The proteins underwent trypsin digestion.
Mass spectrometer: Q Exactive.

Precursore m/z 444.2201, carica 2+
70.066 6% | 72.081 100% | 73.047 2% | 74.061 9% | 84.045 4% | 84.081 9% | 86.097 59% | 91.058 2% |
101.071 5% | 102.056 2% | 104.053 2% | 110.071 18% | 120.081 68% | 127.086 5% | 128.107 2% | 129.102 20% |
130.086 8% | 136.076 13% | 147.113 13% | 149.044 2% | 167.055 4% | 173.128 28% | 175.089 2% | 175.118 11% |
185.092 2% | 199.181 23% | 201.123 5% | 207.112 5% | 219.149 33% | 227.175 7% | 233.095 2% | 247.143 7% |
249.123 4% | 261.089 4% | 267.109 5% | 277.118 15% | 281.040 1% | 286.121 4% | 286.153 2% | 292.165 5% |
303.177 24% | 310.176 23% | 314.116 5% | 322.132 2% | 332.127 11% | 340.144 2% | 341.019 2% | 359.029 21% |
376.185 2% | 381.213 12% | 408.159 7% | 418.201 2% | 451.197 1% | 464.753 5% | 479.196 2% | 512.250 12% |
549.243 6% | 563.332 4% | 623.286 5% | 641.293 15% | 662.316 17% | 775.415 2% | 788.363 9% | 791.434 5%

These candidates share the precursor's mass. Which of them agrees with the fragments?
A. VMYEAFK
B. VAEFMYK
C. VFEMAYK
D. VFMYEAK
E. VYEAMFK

C. Matches among the b and y ions: 2 for A, 3 for B, 8 for C, 4 for D and 2 for E.

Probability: 0.99
Peak assignments: immonium V (72.081), immonium F (120.081), a2 (219.149), y2 (310.176), y1-H2O (129.102), internal FE (277.118), y5 (641.293), y1 (147.113), immonium Y (136.076), y3 (381.213), y4 (512.250), internal EMA (332.127), immonium K-NH3 (84.081), y6 (788.363), y1-NH3 (130.086), internal FEM (408.159), b2 (247.143), y5-H2O (623.286), internal EMA-H2O (314.116), y2-H2O (292.165), internal EM (261.089), immonium E-H2O (84.045), internal FE-CO (249.123), immonium M (104.053), internal FEMA (479.196), internal EM-CO (233.095), immonium E (102.056), b3 (376.185)